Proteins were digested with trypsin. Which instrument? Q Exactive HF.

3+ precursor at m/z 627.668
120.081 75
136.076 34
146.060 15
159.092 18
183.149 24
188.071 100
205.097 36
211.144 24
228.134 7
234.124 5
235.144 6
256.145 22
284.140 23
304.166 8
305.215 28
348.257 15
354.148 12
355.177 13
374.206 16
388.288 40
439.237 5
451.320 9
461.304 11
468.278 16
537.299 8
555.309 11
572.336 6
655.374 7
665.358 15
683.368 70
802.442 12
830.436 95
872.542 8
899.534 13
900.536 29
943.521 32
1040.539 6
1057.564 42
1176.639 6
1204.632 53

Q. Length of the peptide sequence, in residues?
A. A total of 12 residues.

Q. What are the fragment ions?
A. 120.08 (imm(F)); 136.08 (imm(Y)); 159.09 (imm(W)); 183.15 (internal PI-28); 205.10 (y(1)); 211.14 (internal PI); 228.13 (internal IN); 304.17 (y(2)); 305.22 (tag ion); 374.21 (internal PIY); 468.28 (b(1)); 537.30 (b(2)-18); 555.31 (b(2)); 655.37 (a(3)); 665.36 (b(3)-18); 683.37 (b(3)); 802.44 (a(4)); 830.44 (b(4)); 943.52 (b(5)); 1040.54 (b(6)-17); 1057.56 (b(6)); 1176.64 (a(7)); 1204.63 (b(7))

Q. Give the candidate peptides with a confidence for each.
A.
1. (tmtpro)-YSQFINFPIYVW - near certain, 99%

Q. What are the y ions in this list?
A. y1 and y2.

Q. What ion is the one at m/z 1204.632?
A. m/z 1204.632 represents b(7), namely the first 7 residues (YSQFINF), charge 1+.

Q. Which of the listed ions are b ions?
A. b1, b2, b3, b4, b5, b6 and b7.